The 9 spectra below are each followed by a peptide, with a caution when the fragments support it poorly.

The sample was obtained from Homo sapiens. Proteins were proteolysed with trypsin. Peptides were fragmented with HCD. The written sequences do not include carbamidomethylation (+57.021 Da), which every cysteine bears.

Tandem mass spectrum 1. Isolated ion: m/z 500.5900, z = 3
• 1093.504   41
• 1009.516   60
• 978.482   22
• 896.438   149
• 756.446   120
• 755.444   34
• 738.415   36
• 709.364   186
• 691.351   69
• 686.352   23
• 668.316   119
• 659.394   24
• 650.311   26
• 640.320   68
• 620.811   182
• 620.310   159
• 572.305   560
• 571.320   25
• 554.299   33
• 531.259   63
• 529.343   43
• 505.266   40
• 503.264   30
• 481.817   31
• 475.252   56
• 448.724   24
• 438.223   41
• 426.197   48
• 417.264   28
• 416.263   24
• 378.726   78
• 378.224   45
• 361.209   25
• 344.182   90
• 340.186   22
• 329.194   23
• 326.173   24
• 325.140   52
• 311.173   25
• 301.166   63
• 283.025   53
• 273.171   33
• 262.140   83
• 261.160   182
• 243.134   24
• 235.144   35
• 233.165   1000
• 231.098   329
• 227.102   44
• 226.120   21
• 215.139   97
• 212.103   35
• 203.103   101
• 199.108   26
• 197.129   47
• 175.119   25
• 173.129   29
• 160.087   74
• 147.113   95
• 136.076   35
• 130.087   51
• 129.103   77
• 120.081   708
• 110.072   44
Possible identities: {"FITEIWHPN(deam)VDK": "80%", "FITEIWHPNVDK via the M+1 peak": "15%"}
The 1 Da shift has two readings: isotope or deamidation.
Interpreted peaks under the best match:
- a2, 233.165
- imm(F), 120.081
- internal TE, 231.098
- b2, 261.160
- y10++ 13C, 620.811
- y10++, 620.310
- y7, 896.438
- b11-H2O++, 668.316
- internal TE-CO, 203.103
- internal IT, 215.139
- y1, 147.113
- y3-NH3, 344.182
- y2, 262.140
- y1-H2O, 129.103
- y8, 1009.516
- y1-NH3, 130.087
- internal IT-H2O, 197.129
- imm(H), 110.072
- y8++, 505.266
- y3, 361.209
- internal EI, 243.134
- y7++, 448.724

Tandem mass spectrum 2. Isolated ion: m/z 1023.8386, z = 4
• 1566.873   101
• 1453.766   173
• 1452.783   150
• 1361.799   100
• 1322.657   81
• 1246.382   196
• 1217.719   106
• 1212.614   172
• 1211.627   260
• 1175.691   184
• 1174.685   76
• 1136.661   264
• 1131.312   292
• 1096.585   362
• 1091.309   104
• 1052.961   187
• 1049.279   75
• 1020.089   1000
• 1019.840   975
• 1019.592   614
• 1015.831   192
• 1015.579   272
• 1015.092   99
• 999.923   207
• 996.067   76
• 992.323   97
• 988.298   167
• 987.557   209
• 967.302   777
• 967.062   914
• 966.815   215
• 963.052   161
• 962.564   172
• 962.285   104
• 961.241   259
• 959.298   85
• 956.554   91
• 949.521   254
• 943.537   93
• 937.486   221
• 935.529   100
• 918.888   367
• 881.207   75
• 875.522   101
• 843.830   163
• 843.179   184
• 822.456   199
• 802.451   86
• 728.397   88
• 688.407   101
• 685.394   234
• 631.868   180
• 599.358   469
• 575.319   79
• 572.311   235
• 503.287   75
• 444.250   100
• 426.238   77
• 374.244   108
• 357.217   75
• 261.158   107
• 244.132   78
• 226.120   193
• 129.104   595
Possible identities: {"LDKSQIHDIVLVGGSTRIPKIQKLLQDFFNGKELNK": "99%"}
Mods: none
Backbone bonds with an ion: 22 of 35
Interpreted peaks:
- prec-NH3++++ 13C2, 1020.089
- prec-NH3++++ 13C, 1019.840
- b18++, 967.062
- prec-NH3++++, 1019.592
- y1-H2O, 129.104
- y9, 1096.585
- b19++, 1015.579
- y30+++, 1136.661
- y10, 1211.627
- b26+++, 961.241
- y8, 949.521
- b5, 572.311
- b6, 685.394
- b8, 937.486
- y34++++, 966.815
- b7, 822.456
- b23+++, 843.179
- b11++, 631.868
- y12, 1452.783
- y3, 374.244
- y2, 261.158
- y6, 688.407
- b12, 1361.799
- b4, 444.250
- y7, 802.451
- y11-NH3, 1322.657
- b10++, 575.319
- y2-NH3, 244.132
- b4-H2O, 426.238
- b3, 357.217
- y4, 503.287

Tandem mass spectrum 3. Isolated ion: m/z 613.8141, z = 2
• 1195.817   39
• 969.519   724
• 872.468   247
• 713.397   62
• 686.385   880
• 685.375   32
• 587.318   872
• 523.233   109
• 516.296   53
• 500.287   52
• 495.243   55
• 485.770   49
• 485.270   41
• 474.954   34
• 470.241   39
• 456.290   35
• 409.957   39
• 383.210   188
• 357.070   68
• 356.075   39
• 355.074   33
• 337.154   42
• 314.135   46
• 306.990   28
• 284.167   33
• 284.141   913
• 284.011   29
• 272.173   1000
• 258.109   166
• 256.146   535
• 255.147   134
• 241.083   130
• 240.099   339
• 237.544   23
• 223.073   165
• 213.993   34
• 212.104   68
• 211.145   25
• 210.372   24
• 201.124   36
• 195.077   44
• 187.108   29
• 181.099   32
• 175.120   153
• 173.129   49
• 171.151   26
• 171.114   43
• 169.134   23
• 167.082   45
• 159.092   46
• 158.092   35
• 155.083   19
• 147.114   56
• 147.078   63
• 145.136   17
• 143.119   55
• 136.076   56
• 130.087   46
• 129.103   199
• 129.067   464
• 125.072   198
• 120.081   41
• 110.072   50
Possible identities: {"EQPWVSVQ(deam)PR": "99%"}
Mods: deamidation on Q8
Backbone bonds with an ion: 7 of 9
Interpreted peaks:
- y2, 272.173
- internal PW, 284.141
- y6, 686.385
- y5, 587.318
- y8, 969.519
- internal PW-CO, 256.146
- b2-H2O, 240.099
- y7, 872.468
- internal PWV, 383.210
- b2, 258.109
- y1, 175.120
- y2-NH3, 255.147
- b2-NH3, 241.083
- b4-H2O, 523.233
- y4, 500.287
- imm(W), 159.092
- b3-H2O, 337.154
- internal PWVS, 470.241
- y1-NH3, 158.092
- internal VS, 187.108

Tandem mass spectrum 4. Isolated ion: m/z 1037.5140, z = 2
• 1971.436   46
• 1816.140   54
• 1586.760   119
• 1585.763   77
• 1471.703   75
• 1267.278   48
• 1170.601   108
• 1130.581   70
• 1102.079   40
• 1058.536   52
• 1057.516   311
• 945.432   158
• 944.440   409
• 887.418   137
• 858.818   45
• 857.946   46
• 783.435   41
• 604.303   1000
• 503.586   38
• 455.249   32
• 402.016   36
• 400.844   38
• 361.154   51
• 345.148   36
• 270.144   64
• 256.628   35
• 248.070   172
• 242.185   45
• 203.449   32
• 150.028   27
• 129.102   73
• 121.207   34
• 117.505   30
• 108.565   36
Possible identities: {"SCLKNTEALLGPADPSASSR": "90%"}
Mods: only the fixed ones
Backbone bonds with an ion: 8 of 19
Interpreted peaks:
- y6, 604.303
- y10, 944.440
- y11, 1057.516
- b2, 248.070
- y9, 887.418
- y16 13C, 1586.760
- y12, 1170.601
- y16, 1585.763
- b10, 1130.581
- b3, 361.154
- internal LK, 242.185

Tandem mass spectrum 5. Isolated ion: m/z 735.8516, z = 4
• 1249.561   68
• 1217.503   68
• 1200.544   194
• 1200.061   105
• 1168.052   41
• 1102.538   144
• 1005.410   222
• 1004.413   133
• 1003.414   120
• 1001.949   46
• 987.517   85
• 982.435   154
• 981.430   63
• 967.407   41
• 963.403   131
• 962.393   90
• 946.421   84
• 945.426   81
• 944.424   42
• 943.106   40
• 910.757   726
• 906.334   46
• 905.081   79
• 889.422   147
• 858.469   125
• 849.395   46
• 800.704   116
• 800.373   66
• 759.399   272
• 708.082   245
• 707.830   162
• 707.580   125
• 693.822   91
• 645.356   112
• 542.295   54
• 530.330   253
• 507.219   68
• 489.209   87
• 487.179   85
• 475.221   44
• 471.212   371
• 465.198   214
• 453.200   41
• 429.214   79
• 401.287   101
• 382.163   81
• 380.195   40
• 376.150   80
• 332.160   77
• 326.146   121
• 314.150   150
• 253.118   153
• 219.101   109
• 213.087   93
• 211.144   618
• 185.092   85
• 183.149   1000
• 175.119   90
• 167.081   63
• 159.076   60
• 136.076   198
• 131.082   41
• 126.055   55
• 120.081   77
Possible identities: {"LPPSFPGNKDELMQHM(ox)DEVNDELIR": "95%"}
Mods: oxidation on M16
Backbone bonds with an ion: 16 of 24
Interpreted peaks:
- a2, 183.149
- y23+++, 910.757
- b2, 211.144
- y6, 759.399
- y4, 530.330
- y24++++ 13C2, 708.082
- y24++++ 13C, 707.830
- internal PSF-H2O, 314.150
- y9, 1102.538
- y7, 858.469
- y24++++, 707.580
- y20+++ 13C, 800.704
- y5, 645.356
- y20++, 1200.061
- y3, 401.287
- y11++, 693.822
- y1, 175.119
- internal PS, 185.092
- y8, 987.517
- internal PPSF, 429.214
- internal PSF, 332.160
- imm(F), 120.081
- y10, 1249.561
- y20+++, 800.373
- internal PS-H2O, 167.081
- b5, 542.295
- y16++, 1001.949
- y21+++, 849.395
- y15++, 944.424
- y20-CH4SO++, 1168.052
- y24+++, 943.106

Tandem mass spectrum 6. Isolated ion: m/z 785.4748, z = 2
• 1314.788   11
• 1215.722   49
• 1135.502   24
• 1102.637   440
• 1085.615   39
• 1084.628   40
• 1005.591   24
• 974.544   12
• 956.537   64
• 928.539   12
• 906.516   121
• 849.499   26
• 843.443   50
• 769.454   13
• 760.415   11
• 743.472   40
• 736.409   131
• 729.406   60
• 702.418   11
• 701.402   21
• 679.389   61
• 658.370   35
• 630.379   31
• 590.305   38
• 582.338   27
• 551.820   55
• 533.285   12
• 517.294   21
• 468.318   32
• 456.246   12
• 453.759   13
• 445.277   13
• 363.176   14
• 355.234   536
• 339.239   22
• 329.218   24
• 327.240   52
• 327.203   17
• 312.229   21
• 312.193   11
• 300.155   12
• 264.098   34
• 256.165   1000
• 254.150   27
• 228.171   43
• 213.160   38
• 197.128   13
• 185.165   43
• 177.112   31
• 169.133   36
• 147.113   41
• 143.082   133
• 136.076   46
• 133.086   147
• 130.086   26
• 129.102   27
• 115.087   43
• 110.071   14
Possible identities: {"(carb)-VIVIPVGIGPHANLK": "99%"}
Mods: carbamylation on the N-terminus
Backbone bonds with an ion: 12 of 14
Interpreted peaks:
- b2, 256.165
- b3, 355.234
- y11, 1102.637
- b1, 143.082
- y7, 736.409
- y9, 906.516
- y6, 679.389
- y11++, 551.820
- a3, 327.240
- y12, 1215.722
- a2, 228.171
- a1, 115.087
- internal IV-CO, 185.165
- y1, 147.113
- y11-NH3, 1085.615
- internal IV, 213.160
- internal PV-CO, 169.133
- b4, 468.318
- internal PVG, 254.150
- y1-H2O, 129.102
- y5, 582.338
- y1-NH3, 130.086
- y8, 849.499
- y10, 1005.591
- internal VGIG, 327.203
- imm(H), 110.071
- internal GPHA, 363.176
- internal PV, 197.128
- y9++, 453.759
- y4, 445.277
- internal PHANL, 533.285
- y13, 1314.788

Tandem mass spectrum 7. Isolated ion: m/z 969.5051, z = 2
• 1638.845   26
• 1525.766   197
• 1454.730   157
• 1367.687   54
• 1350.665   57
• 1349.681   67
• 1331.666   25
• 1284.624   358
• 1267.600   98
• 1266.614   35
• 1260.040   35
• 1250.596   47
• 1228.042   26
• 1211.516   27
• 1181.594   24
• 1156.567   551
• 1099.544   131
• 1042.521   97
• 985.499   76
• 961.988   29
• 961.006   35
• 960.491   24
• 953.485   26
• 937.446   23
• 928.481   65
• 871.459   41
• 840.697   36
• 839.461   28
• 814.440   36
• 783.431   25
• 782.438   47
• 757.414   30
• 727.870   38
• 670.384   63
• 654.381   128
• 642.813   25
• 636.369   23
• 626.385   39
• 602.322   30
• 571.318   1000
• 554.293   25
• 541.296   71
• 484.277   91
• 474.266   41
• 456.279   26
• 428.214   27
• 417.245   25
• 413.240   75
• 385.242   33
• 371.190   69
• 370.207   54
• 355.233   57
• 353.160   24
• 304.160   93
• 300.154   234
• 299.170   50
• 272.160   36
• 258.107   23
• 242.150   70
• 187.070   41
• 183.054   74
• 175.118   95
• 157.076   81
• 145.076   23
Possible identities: {"GEIIAK(ac)QGGGGGGGSVPGIER": "99%"}
Mods: acetylation on K6
Backbone bonds with an ion: 19 of 20
Interpreted peaks:
- y5, 571.318
- y14, 1156.567
- y15, 1284.624
- b3, 300.154
- y17, 1525.766
- y16, 1454.730
- y13, 1099.544
- b6, 654.381
- y15-NH3, 1267.600
- y12, 1042.521
- y1, 175.118
- y2, 304.160
- b5, 484.277
- y11, 985.499
- b4, 413.240
- internal AK(ac), 242.150
- b16-H2O, 1349.681
- y10, 928.481
- y6, 670.384
- b16-NH3, 1350.665
- internal IAK(ac), 355.233
- internal AK(ac)Q, 370.207
- b16, 1367.687
- internal K(ac)Q, 299.170
- b7, 782.438
- b2, 187.070
- y9, 871.459
- y4, 474.266
- a6, 626.385
- y16++, 727.870
- y8, 814.440
- a3, 272.160
- y15-H2O, 1266.614
- a4, 385.242
- y7, 757.414
- b8, 839.461
- y18, 1638.845
- a5, 456.279
- y15++, 642.813
- y5-NH3, 554.293
- y3, 417.245
- prec-H2O++, 960.491
- b14, 1181.594
- b6-H2O, 636.369

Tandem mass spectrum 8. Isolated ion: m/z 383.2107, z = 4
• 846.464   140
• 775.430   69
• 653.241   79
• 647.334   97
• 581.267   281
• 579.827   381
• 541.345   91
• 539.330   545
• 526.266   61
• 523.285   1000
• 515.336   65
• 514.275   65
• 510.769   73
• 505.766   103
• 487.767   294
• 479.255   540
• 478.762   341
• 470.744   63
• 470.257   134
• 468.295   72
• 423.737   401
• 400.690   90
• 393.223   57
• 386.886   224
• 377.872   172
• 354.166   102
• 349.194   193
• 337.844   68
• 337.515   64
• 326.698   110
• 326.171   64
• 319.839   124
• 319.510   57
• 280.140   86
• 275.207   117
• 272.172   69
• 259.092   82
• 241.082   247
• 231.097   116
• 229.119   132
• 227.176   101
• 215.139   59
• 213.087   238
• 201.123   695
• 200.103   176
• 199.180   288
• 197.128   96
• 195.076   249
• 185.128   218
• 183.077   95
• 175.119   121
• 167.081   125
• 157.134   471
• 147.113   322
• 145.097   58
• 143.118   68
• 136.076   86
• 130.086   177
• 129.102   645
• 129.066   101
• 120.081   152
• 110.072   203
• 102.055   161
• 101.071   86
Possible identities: {"EEILAQAKENEKK": "99%"}
Mods: none
Backbone bonds with an ion: 9 of 12
Interpreted peaks:
- y9++, 523.285
- y1-H2O, 129.102
- y8-NH3++, 479.255
- internal LA-CO, 157.134
- y7++, 423.737
- y10++, 579.827
- y8-H2O++, 478.762
- y1, 147.113
- y8++, 487.767
- internal IL-CO, 199.180
- b2-H2O, 241.082
- y10+++, 386.886
- internal LA, 185.128
- y9+++, 349.194
- y1-NH3, 130.086
- internal AQ, 200.103
- a1, 102.055
- y7, 846.464
- y2, 275.207
- a2, 231.097
- b3-H2O, 354.166
- internal IL, 227.176
- y5, 647.334
- imm(Q), 101.071
- b2, 259.092
- y6, 775.430
- y9-H2O++, 514.275

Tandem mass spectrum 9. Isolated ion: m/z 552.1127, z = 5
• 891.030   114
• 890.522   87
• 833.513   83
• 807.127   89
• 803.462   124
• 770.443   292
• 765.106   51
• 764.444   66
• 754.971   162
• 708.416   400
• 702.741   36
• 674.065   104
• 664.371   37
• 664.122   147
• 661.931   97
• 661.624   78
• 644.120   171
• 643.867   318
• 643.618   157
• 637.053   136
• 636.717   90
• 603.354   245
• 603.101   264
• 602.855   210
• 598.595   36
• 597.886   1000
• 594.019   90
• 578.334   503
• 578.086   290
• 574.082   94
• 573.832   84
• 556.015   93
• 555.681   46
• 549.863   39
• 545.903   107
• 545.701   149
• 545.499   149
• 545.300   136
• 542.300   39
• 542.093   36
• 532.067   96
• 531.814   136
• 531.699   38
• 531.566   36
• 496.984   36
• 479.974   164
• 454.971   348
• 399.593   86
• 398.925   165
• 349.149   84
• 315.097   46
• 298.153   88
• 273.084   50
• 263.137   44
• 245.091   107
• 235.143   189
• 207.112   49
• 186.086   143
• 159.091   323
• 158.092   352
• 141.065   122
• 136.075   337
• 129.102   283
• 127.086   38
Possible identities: {"NAYVWSQKDGVWKPTLVILRINR": "90%"}
Mods: none
Backbone bonds with an ion: 10 of 22
Interpreted peaks:
- y10++, 597.886
- y18+++, 708.416
- a2, 158.092
- imm(Y), 136.075
- imm(W), 159.091
- y19+++, 770.443
- y10+++, 398.925
- y12++, 754.971
- b2, 186.086
- y16+++ 13C, 637.053
- y20+++, 803.462
- y15++ 13C, 891.030
- y11++, 661.931
- y16+++, 636.717
- y15+++, 594.019
- y15++, 890.522
- b3, 349.149
- y14+++, 555.681